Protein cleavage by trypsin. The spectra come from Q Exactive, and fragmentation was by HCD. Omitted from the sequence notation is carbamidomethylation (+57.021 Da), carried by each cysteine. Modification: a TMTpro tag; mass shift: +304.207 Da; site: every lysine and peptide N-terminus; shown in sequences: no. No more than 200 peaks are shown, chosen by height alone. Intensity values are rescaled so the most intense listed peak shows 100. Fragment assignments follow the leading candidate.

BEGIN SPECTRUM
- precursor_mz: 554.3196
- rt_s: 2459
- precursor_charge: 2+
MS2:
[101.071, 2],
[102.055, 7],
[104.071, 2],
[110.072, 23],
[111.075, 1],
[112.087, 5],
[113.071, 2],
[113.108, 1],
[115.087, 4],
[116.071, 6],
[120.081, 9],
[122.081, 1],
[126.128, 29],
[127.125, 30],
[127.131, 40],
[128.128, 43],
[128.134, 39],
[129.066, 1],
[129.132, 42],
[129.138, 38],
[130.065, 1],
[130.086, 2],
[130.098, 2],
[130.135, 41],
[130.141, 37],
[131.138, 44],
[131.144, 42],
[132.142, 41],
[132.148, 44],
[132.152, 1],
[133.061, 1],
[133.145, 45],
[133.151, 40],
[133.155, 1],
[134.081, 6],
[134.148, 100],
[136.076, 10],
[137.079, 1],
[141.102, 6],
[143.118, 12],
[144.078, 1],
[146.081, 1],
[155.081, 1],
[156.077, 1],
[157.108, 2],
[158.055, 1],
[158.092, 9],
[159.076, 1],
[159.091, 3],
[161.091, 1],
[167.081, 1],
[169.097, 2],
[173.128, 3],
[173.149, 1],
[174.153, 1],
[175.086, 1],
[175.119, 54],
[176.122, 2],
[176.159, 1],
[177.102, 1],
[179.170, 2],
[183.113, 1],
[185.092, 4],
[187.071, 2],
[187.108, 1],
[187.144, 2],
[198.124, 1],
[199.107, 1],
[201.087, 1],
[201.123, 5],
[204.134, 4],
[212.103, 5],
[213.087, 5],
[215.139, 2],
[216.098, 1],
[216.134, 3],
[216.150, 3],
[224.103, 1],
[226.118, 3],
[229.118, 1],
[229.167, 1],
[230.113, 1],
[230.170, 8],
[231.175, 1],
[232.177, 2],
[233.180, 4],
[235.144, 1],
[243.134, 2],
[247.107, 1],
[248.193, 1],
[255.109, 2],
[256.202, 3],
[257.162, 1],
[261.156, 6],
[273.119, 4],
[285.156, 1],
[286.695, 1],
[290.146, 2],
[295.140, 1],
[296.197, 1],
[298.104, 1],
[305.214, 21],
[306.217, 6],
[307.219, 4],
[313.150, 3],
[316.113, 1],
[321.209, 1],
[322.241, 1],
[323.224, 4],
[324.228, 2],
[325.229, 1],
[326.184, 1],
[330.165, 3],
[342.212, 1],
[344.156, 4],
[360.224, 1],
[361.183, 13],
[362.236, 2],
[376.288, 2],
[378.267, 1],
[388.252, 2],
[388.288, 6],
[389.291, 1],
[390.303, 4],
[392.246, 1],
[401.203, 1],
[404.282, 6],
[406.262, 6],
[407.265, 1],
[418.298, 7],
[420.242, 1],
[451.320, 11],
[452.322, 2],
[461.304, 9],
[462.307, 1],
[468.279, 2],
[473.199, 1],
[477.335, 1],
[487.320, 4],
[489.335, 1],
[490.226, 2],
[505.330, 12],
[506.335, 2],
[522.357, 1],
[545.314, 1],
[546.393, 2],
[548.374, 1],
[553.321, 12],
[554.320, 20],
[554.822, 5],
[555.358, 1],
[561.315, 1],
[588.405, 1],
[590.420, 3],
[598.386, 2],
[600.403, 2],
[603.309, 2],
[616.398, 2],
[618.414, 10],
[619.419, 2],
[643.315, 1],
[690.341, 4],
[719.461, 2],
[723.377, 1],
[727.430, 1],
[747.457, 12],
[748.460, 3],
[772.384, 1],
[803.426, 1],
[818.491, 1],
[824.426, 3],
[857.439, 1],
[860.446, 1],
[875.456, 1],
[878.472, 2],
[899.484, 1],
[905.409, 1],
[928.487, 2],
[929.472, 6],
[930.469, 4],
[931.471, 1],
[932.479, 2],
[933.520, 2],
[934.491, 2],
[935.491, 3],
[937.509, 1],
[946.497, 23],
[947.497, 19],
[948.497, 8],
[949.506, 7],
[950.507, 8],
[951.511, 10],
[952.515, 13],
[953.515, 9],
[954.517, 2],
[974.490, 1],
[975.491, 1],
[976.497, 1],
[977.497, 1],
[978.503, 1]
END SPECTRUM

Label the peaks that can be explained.
175.12 = y_1 +R, 290.15 = y_2 +D, 361.18 = y_3 +A, 490.23 = y_4 +E, 603.31 = y_5 +L, 690.34 = y_6 +S, 418.30 = b_1 +L, 505.33 = b_2 +S, 618.41 = b_3 +L, 747.46 = b_4 +E, 818.49 = b_5 +A, 933.52 = b_6 +D, 157.11 = y_1-H2O, 158.09 = y_1-NH3, 273.12 = y_2-NH3, 344.16 = y_3-NH3, 473.20 = y_4-NH3, 487.32 = b_2-H2O, 600.40 = b_3-H2O, 390.30 = a_1, 477.34 = a_2, 590.42 = a_3, 719.46 = a_4, 545.31 = parent-H2O 2+, 554.32 = parent 2+, 298.10 = int. EAD-H2O, 316.11 = int. EAD, 330.17 = int. SLE, 401.20 = int. SLEA, 102.06 = E immonium, 112.09 = R-NH3 immonium, 305.21 = intact tag, 126.13 = tag reporter, 127.13 = tag reporter, 127.13 = tag reporter, 128.13 = tag reporter, 128.13 = tag reporter, 129.13 = tag reporter, 129.14 = tag reporter, 130.14 = tag reporter, 130.14 = tag reporter, 131.14 = tag reporter, 131.14 = tag reporter, 132.14 = tag reporter, 132.15 = tag reporter, 132.15 = tag reporter, 133.15 = tag reporter, 133.15 = tag reporter, 133.16 = tag reporter, 134.15 = tag reporter, 176.12 = y_1 13C, 306.22 = intact tag 13C, 506.34 = b_2 13C, 554.82 = parent 2+ 13C, 619.42 = b_3 13C, 748.46 = b_4 13C

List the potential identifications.
LSLEADR
Match probability: 99%

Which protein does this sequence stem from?
FAS-associated factor 1 (FAF1, Q9UNN5), residues 517 to 523.

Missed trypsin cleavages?
There are none.

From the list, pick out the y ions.
y1, y2, y3, y4, y5 and y6.

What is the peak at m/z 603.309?
The ion y_5 gives the peak at m/z 603.309; it corresponds to the last 5 residues (LEADR), charge 1+.